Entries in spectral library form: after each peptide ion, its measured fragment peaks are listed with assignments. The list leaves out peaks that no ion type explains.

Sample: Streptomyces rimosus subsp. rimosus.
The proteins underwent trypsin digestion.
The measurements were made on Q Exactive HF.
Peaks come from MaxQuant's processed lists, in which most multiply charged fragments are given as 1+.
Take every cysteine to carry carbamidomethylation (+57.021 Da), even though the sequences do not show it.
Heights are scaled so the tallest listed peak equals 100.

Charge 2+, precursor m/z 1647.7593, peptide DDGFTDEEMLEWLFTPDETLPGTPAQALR
359.241 2 y3
374.118 2 int DEE
435.152 1 b4
475.169 2 int TDEE
518.189 2 b5-H2O
536.202 3 b5
651.227 2 b6
655.390 20 y6
756.438 1 y7
762.258 3 b7-H2O
780.269 3 b7
813.458 3 y8
891.302 7 b8-H2O
893.486 4 y9-NH3
909.313 6 b8
910.512 70 y9
1022.347 3 b9-H2O
1023.598 8 y10
1040.350 8 b9
1124.643 7 y11
1135.429 5 b10-H2O
1153.437 7 b10
1235.683 2 y12-H2O
1253.693 16 y12
1264.472 5 b11-H2O
1282.484 11 b11
1368.710 3 y13
1448.749 2 y14-NH3
1465.769 100 y14
1548.802 3 y15-H2O
1563.636 2 b13-H2O
1566.817 45 y15
1581.645 6 b13
1695.884 2 y16-H2O
1713.886 51 y16
1728.721 2 b14
1826.971 36 y17
1996.024 2 y18-NH3
2013.064 13 y18
2142.090 17 y19
2255.185 8 y20
2386.205 2 y21
Confidence in the match: near certain

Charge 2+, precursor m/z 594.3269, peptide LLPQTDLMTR
86.097 52 Imm-L/I
101.071 3 Imm-Q
112.088 4 Imm-R-NH3
158.093 3 y1-NH3
175.120 23 y1
198.124 8 int PQ-CO
199.181 26 a2
226.119 23 int PQ
227.176 6 b2
276.167 2 y2
327.165 3 int PQT
407.207 4 y3
442.194 4 int PQTD
472.235 17 y8-H2O 2+
520.294 14 y4
635.319 8 y5
719.341 2 y6-NH3
736.367 53 y6
846.417 9 y7-H2O
847.398 8 y7-NH3
864.426 23 y7
961.479 100 y8
Confidence in the match: near certain

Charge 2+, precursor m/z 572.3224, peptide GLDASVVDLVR
86.097 100 Imm-L/I
112.087 4 Imm-R-NH3
143.118 76 a2
158.092 8 y1-NH3
159.077 10 int AS
171.113 36 b2
175.119 50 y1
185.166 5 int LV-CO
187.072 10 int DA
187.108 8 int SV
201.124 5 int LD-CO
213.160 4 int LV
229.119 5 int LD
257.162 5 y2-NH3
274.188 4 y2
286.140 33 b3
387.272 18 y3
426.199 4 b5-H2O
502.299 15 y4
601.369 38 y5
700.433 22 y6
787.468 48 y7
858.509 20 y8
955.517 5 y9-H2O
973.535 40 y9
Confidence in the match: near certain

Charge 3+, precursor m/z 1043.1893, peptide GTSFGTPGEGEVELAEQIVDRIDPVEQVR
284.122 3 int PGE
375.167 2 b4-H2O
393.176 1 b4
402.245 2 y3
432.187 1 b5-H2O
523.251 1 a6
533.236 6 b6-H2O
551.246 2 b6
727.411 28 y6
1111.629 5 y9
1240.644 4 y22 2+
1289.174 27 y23 2+
1566.859 2 y13
1695.907 2 y14
1766.945 4 y15
1880.030 5 y16
2009.070 6 y17
2108.141 9 y18
2237.184 3 y19
2294.205 18 y20
2423.248 6 y21
2559.318 3 y23-H2O
2577.317 100 y23
2678.371 9 y24
2717.377 9 y25-H2O
2735.392 17 y25
Confidence in the match: near certain

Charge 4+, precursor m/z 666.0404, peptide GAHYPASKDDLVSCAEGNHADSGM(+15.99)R
248.115 29 b3-H2O
266.126 100 b3
429.190 50 b4
466.205 16 y4
517.235 13 y5-CH4SO
581.237 15 y5
588.276 20 y6-CH4SO
614.282 17 int PASKDD
652.271 26 y6
684.322 14 b7
753.808 12 y14 2+
778.358 11 b15-NH3 2+
789.333 14 y7
896.396 16 y9-CH4SO
927.440 13 b9
1025.446 13 b10-NH3
1042.467 51 b10
1155.548 12 b11
1256.518 12 y12-CH4SO
1320.520 14 y12
1343.542 41 y13-CH4SO
1407.536 61 y13
1442.614 19 y14-CH4SO
2215.959 12 y21-NH3
Confidence in the match: near certain

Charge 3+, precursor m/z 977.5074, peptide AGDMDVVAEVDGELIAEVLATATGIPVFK
201.087 11 int AE
201.124 7 int EV-CO
211.145 6 int IP
213.159 4 int VL
229.117 4 int EV
243.133 14 int EL
244.093 4 b3
268.166 4 int GIP
294.182 34 y2
300.155 10 int VAE
344.198 7 int PVF
472.151 6 b5-H2O
490.161 7 b5
490.305 100 y4
561.232 4 a6
571.221 5 b6-H2O
589.234 16 b6
660.410 16 y6
688.299 19 b7
759.327 5 b8
761.462 24 y7
832.497 10 y8
888.385 11 b9
933.547 16 y9
1004.575 25 y10
1117.653 4 y11
1288.542 10 b13
1401.626 21 b14
Confidence in the match: near certain